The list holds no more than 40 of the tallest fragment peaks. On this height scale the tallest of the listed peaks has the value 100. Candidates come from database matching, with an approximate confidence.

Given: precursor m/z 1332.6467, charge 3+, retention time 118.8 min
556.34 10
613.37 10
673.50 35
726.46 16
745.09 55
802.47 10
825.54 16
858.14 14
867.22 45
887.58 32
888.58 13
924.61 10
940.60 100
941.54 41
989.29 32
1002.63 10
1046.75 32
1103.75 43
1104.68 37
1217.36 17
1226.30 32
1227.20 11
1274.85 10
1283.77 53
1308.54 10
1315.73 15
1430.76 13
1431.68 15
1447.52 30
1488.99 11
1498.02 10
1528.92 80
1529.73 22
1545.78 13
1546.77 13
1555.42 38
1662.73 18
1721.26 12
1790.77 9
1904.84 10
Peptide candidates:
1. (+229.16)-GGLVGLVDYPDDDEDDDEDEDK(+229.16)EDTLPLSK(+229.16) | confident
Formula: C162[13C]12H270N35[15N]3O68; Bond coverage: 18 of 29; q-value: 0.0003; Protein's organism: Homo sapiens; Observed mass: 3994.918 Da; Residues whose order the peaks leave open: G1-V4, P10-D11, E14-D16, K22-E23, T25-L26, P27-K30
Assigned peaks: 556.34 is b4, 613.37 is b5, 673.50 is y4, 726.46 is b6, 745.09 is y9^2, 802.47 is y10^2, 825.54 is b7, 867.22 is y11^2, 887.58 is y6, 888.58 is y6 M+1, 924.61 is y12^2, 940.60 is b8, 941.54 is b8 M+1, 989.29 is y13^2, 1002.63 is y7, 1046.75 is y14^2, 1103.75 is b9 or y15^2, 1226.30 is y17^2, 1274.85 is y18-H2O^2, 1283.77 is y18^2, 1315.73 is b11, 1430.76 is b12, 1447.52 is y21^2, 1488.99 is y9, 1498.02 is b23^2, 1528.92 is y22^2, 1545.78 is b13, 1546.77 is b13 M+1, 1555.42 is b24^2, 1662.73 is b26^2, 1721.26 is y26^2, 1904.84 is b16

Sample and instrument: Sampled organism(s): Homo sapiens. The sample: fraction: 18. Digestion protease: trypsin. These are CID spectra acquired on Orbitrap Fusion Lumos. MS2 resolution: low (0.5 m/z tolerance).